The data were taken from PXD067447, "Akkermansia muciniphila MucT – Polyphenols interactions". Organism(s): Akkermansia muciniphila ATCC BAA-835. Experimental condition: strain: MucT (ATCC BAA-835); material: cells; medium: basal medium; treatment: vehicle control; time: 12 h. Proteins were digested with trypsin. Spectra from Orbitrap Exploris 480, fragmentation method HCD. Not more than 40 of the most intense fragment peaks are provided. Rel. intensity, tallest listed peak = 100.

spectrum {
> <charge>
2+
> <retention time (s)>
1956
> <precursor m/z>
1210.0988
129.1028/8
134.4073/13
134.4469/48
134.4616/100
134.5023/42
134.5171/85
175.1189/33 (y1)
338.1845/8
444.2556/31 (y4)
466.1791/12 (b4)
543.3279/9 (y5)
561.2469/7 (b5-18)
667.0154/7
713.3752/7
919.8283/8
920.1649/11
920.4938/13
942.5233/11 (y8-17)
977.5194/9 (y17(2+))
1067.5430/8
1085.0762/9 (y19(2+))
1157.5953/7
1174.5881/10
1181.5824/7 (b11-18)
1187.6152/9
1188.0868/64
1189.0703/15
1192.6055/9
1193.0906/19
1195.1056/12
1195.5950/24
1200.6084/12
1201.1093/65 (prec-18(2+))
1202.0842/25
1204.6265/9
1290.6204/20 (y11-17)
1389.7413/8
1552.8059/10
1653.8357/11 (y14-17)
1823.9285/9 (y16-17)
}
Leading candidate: FCNTLGLTYVSC(pam)SPYRVPTAR (about even)
Observed mass: 2418.183 Da